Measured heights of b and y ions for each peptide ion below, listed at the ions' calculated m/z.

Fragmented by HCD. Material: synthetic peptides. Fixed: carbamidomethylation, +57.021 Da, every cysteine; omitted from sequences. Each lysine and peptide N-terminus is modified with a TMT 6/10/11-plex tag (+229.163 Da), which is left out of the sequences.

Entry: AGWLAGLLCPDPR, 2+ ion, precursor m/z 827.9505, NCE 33
m/z:175.119 | rel_int:4 | label:y1
m/z:272.172 | rel_int:100 | label:y2
m/z:301.207 | rel_int:2 | label:b1
m/z:358.229 | rel_int:1 | label:b2
m/z:544.308 | rel_int:4 | label:b3
m/z:657.392 | rel_int:5 | label:b4
m/z:728.429 | rel_int:5 | label:b5
m/z:785.451 | rel_int:3 | label:b6
m/z:898.535 | rel_int:6 | label:b7
m/z:927.472 | rel_int:1 | label:y8
m/z:998.509 | rel_int:1 | label:y9
m/z:1011.619 | rel_int:5 | label:b8
m/z:1111.593 | rel_int:1 | label:y10
m/z:1171.650 | rel_int:5 | label:b9
m/z:1383.729 | rel_int:21 | label:b11

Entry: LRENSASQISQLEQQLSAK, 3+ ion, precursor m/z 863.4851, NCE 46
m/z:250.181 | rel_int:4 | label:b2++
m/z:314.703 | rel_int:4 | label:b3++
m/z:343.254 | rel_int:24 | label:b1
m/z:371.724 | rel_int:6 | label:b4++
m/z:376.276 | rel_int:97 | label:y1
m/z:415.240 | rel_int:13 | label:b5++
m/z:447.313 | rel_int:59 | label:y2
m/z:450.759 | rel_int:15 | label:b6++
m/z:494.275 | rel_int:32 | label:b7++
m/z:499.355 | rel_int:10 | label:b2
m/z:534.345 | rel_int:100 | label:y3
m/z:558.304 | rel_int:97 | label:b8++
m/z:614.846 | rel_int:17 | label:b9++
m/z:628.398 | rel_int:9 | label:b3
m/z:647.429 | rel_int:43 | label:y4
m/z:658.362 | rel_int:18 | label:b10++
m/z:722.391 | rel_int:10 | label:b11++
m/z:742.441 | rel_int:7 | label:b4
m/z:775.488 | rel_int:9 | label:y5
m/z:778.933 | rel_int:2 | label:b12++
m/z:829.473 | rel_int:8 | label:b5
m/z:900.510 | rel_int:9 | label:b6
m/z:903.546 | rel_int:5 | label:y6
m/z:971.513 | rel_int:7 | label:b15++
m/z:987.542 | rel_int:32 | label:b7
m/z:1032.589 | rel_int:3 | label:y7
m/z:1071.571 | rel_int:4 | label:b17++
m/z:1115.601 | rel_int:29 | label:b8
m/z:1228.685 | rel_int:2 | label:b9
m/z:1315.717 | rel_int:5 | label:b10
m/z:1443.775 | rel_int:2 | label:b11

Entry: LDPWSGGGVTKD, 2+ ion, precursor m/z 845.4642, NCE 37
m/z:343.254 | rel_int:22 | label:b1
m/z:458.281 | rel_int:100 | label:b2
m/z:491.303 | rel_int:7 | label:y2
m/z:555.334 | rel_int:2 | label:b3
m/z:592.350 | rel_int:10 | label:y3
m/z:691.419 | rel_int:2 | label:y4
m/z:741.413 | rel_int:3 | label:b4
m/z:748.440 | rel_int:4 | label:y5
m/z:778.945 | rel_int:2 | label:b11++
m/z:805.462 | rel_int:4 | label:y6
m/z:828.445 | rel_int:3 | label:b5
m/z:862.483 | rel_int:8 | label:y7
m/z:885.467 | rel_int:1 | label:b6
m/z:942.488 | rel_int:1 | label:b7
m/z:949.515 | rel_int:10 | label:y8
m/z:999.510 | rel_int:2 | label:b8
m/z:1098.578 | rel_int:2 | label:b9
m/z:1135.594 | rel_int:2 | label:y9
m/z:1232.647 | rel_int:20 | label:y10
m/z:1347.674 | rel_int:3 | label:y11

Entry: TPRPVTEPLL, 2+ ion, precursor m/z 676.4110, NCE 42
m/z:132.102 | rel_int:11 | label:y1
m/z:245.186 | rel_int:39 | label:y2
m/z:331.218 | rel_int:86 | label:b1
m/z:342.239 | rel_int:48 | label:y3
m/z:390.750 | rel_int:12 | label:b5++
m/z:441.274 | rel_int:22 | label:b6++
m/z:471.281 | rel_int:2 | label:y4
m/z:505.795 | rel_int:95 | label:b7++
m/z:554.322 | rel_int:100 | label:b8++
m/z:584.372 | rel_int:12 | label:b3
m/z:610.864 | rel_int:18 | label:b9++
m/z:768.450 | rel_int:4 | label:y7
m/z:780.493 | rel_int:3 | label:b5
m/z:881.541 | rel_int:6 | label:b6
m/z:924.551 | rel_int:1 | label:y8
m/z:1010.583 | rel_int:27 | label:b7
m/z:1021.604 | rel_int:26 | label:y9
m/z:1107.636 | rel_int:1 | label:b8
m/z:1220.720 | rel_int:2 | label:b9

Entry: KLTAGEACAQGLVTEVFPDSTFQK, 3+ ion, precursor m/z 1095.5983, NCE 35
m/z:376.276 | rel_int:35 | label:y1
m/z:401.284 | rel_int:3 | label:b3++
m/z:436.802 | rel_int:3 | label:b4++
m/z:504.334 | rel_int:20 | label:y2
m/z:529.834 | rel_int:14 | label:b6++
m/z:565.353 | rel_int:16 | label:b7++
m/z:587.428 | rel_int:13 | label:b1
m/z:645.368 | rel_int:43 | label:b8++
m/z:651.403 | rel_int:13 | label:y3
m/z:680.887 | rel_int:26 | label:b9++
m/z:700.512 | rel_int:6 | label:b2
m/z:744.916 | rel_int:51 | label:b10++
m/z:752.450 | rel_int:10 | label:y4
m/z:773.427 | rel_int:100 | label:b11++
m/z:801.560 | rel_int:4 | label:b3
m/z:829.969 | rel_int:35 | label:b12++
m/z:839.482 | rel_int:27 | label:y5
m/z:872.597 | rel_int:5 | label:b4
m/z:879.503 | rel_int:17 | label:b13++
m/z:929.618 | rel_int:5 | label:b5
m/z:930.027 | rel_int:6 | label:b14++
m/z:954.509 | rel_int:7 | label:y6
m/z:994.548 | rel_int:5 | label:b15++
m/z:1051.562 | rel_int:73 | label:y7
m/z:1058.661 | rel_int:15 | label:b6
m/z:1129.698 | rel_int:12 | label:b7
m/z:1198.631 | rel_int:30 | label:y8
m/z:1289.729 | rel_int:11 | label:b8
m/z:1297.699 | rel_int:15 | label:y9
m/z:1360.766 | rel_int:12 | label:b9
m/z:1426.742 | rel_int:6 | label:y10
m/z:1488.824 | rel_int:6 | label:b10
m/z:1527.789 | rel_int:14 | label:y11
m/z:1545.846 | rel_int:8 | label:b11
m/z:1626.858 | rel_int:5 | label:y12

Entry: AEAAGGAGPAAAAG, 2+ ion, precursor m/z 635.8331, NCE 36
m/z:147.076 | rel_int:4 | label:y2
m/z:218.114 | rel_int:2 | label:y3
m/z:289.151 | rel_int:1 | label:y4
m/z:301.207 | rel_int:2 | label:b1
m/z:430.250 | rel_int:2 | label:b2
m/z:501.287 | rel_int:2 | label:b3
m/z:572.324 | rel_int:7 | label:b4
m/z:629.346 | rel_int:4 | label:b5
m/z:686.367 | rel_int:16 | label:b6
m/z:757.404 | rel_int:24 | label:b7
m/z:814.426 | rel_int:100 | label:b8
m/z:982.516 | rel_int:4 | label:b10
m/z:1053.553 | rel_int:1 | label:b11

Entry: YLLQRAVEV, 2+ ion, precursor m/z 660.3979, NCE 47
m/z:118.086 | rel_int:5 | label:y1
m/z:247.129 | rel_int:3 | label:y2
m/z:351.201 | rel_int:7 | label:y6++
m/z:393.234 | rel_int:75 | label:b1
m/z:452.284 | rel_int:21 | label:b5++
m/z:487.803 | rel_int:4 | label:b6++
m/z:506.318 | rel_int:100 | label:b2
m/z:537.337 | rel_int:4 | label:b7++
m/z:573.336 | rel_int:8 | label:y5
m/z:619.402 | rel_int:67 | label:b3
m/z:701.394 | rel_int:5 | label:y6
m/z:747.460 | rel_int:24 | label:b4
m/z:814.478 | rel_int:6 | label:y7
m/z:903.561 | rel_int:1 | label:b5
m/z:927.562 | rel_int:7 | label:y8

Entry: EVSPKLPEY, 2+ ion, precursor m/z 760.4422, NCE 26
m/z:359.213 | rel_int:24 | label:b1
m/z:408.177 | rel_int:14 | label:y3
m/z:458.281 | rel_int:20 | label:b2
m/z:500.316 | rel_int:16 | label:b5++
m/z:521.261 | rel_int:3 | label:y4
m/z:545.313 | rel_int:22 | label:b3
m/z:556.858 | rel_int:100 | label:b6++
m/z:605.384 | rel_int:3 | label:b7++
m/z:669.905 | rel_int:62 | label:b8++
m/z:878.518 | rel_int:1 | label:y5
m/z:975.571 | rel_int:20 | label:y6
m/z:999.624 | rel_int:5 | label:b5
m/z:1062.603 | rel_int:17 | label:y7
m/z:1112.708 | rel_int:12 | label:b6
m/z:1161.672 | rel_int:10 | label:y8

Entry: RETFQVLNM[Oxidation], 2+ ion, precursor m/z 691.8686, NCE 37
m/z:166.053 | rel_int:17 | label:y1
m/z:280.096 | rel_int:16 | label:y2
m/z:382.219 | rel_int:5 | label:b4++
m/z:386.271 | rel_int:5 | label:b1
m/z:393.180 | rel_int:1 | label:y3
m/z:446.248 | rel_int:100 | label:b5++
m/z:495.782 | rel_int:52 | label:b6++
m/z:515.314 | rel_int:3 | label:b2
m/z:552.324 | rel_int:32 | label:b7++
m/z:609.346 | rel_int:25 | label:b8++
m/z:616.362 | rel_int:3 | label:b3
m/z:763.430 | rel_int:12 | label:b4
m/z:891.489 | rel_int:55 | label:b5
m/z:990.557 | rel_int:33 | label:b6
m/z:1103.641 | rel_int:12 | label:b7
m/z:1217.684 | rel_int:6 | label:b8